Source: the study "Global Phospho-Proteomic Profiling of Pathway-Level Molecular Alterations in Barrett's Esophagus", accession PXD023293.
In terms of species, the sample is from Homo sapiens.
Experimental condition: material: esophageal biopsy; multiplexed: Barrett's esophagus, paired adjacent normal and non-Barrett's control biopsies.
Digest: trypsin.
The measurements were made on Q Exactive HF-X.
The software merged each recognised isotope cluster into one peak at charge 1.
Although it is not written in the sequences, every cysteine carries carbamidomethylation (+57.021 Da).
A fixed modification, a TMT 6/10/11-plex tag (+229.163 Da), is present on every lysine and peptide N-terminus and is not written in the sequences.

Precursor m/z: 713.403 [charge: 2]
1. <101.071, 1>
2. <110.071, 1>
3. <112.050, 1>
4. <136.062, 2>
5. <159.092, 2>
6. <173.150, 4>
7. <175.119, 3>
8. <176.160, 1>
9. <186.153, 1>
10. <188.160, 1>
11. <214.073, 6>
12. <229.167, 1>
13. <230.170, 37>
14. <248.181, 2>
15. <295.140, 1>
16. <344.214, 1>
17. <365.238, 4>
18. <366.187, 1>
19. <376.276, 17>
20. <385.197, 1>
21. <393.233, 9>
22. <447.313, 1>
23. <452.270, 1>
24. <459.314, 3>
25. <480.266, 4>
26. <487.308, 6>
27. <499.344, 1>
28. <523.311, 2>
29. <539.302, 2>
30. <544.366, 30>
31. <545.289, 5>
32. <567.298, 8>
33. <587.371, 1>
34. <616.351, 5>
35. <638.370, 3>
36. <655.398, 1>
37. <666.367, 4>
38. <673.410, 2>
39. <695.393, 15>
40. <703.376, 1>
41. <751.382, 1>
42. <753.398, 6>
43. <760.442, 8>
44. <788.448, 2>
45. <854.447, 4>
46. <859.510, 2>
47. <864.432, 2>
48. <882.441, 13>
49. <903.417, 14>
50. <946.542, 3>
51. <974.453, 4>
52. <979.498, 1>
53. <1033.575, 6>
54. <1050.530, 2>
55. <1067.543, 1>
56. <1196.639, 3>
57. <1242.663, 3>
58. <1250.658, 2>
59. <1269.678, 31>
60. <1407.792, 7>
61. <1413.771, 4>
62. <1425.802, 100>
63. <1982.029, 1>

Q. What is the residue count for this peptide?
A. Number of residues: 9.

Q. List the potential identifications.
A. YSSVSEPAK - 0.99

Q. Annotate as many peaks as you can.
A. 376.276 y1+; 447.313 y2+; 544.366 y3+; 673.410 y4+; 760.442 y5+; 859.510 y6+; 946.542 y7+; 1033.575 y8+; 393.233 b1+; 480.266 b2+; 567.298 b3+; 666.367 b4+; 753.398 b5+; 882.441 b6+; 979.498 b7+; 1050.530 b8+; 655.398 y4-H2O+; 864.432 b6-H2O+; 365.238 a1+; 452.270 a2+; 539.302 a3+; 638.370 a4+; 854.447 a6+; 1425.802 precursor+; 230.170 tag ion